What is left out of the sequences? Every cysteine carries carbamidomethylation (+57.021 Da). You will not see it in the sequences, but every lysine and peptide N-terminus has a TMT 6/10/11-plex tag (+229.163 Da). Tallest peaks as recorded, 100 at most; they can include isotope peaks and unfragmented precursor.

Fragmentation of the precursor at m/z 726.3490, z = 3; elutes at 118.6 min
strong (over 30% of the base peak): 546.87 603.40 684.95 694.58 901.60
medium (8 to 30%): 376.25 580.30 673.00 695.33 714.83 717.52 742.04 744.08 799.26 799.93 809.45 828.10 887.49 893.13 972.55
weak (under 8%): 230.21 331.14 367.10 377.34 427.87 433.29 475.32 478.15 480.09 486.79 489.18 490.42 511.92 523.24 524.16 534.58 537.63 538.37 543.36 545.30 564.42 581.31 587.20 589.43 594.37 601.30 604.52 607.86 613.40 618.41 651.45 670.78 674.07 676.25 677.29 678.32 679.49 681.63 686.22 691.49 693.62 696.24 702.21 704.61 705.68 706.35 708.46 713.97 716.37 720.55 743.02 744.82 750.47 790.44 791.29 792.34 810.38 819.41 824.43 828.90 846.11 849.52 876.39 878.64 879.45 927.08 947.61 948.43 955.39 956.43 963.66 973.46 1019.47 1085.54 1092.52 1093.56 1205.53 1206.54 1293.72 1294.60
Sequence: HYADCSEIYNDGFK, probability 0.99
Modified residues: only the fixed ones; Formula: C91[13C]8H143N21[15N]2O30S; Calculated mass: 2176.0301 Da; Matched intensity: 49%; Bonds covered: 10 of 13; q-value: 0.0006; Measured neutral mass: 2176.025 Da
Matched peaks: y1 (376.25) | y1 M+1 (377.34) | y2 (523.24) | y2 M+1 (524.16) | y7(2+) (543.36) | b7(2+) (546.87) | y3 (580.30) | y3 M+1 (581.31) | b3 (601.30) | b8(2+) (603.40) | y9(2+) (651.45) | b9(2+) (684.95) | y4 (695.33) | y4 M+1 (696.24) | b4 (716.37) | b10(2+) (742.04) | b11(2+) (799.26) | y5 (809.45) | y5 M+1 (810.38) | b12(2+) (828.10) | b5 (876.39) | b13(2+) (901.60) | y6 (972.55) | y6 M+1 (973.46) | y7 (1085.54) | b7 (1092.52) | b8 (1205.53) | b8 M+1 (1206.54)

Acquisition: The biological source of the sample is Rattus norvegicus. Rats were fed a choline-deficient L-amino acid-defined (CDAA) diet with cholesterol to induce NASH or a choline-supplemented (CSAA) control diet, and liver and plasma were profiled by TMT proteomics at 12 weeks to find fibrosis-predictive plasma biomarkers. Healthy and diseased animals were distributed equally across TMT plexes, and the results were integrated with liver RNA-Seq and histology. Conditions of this sample: strain: Han Wistar (RjHan:WI); time: 12 weeks on diet; diet: CDAA and CSAA animals mixed in one TMT plex. Proteolysis was carried out with trypsin. Note that the data were acquired on Orbitrap Fusion Lumos with CID fragmentation. Low-resolution MS/MS; allow 0.5 m/z on fragment masses.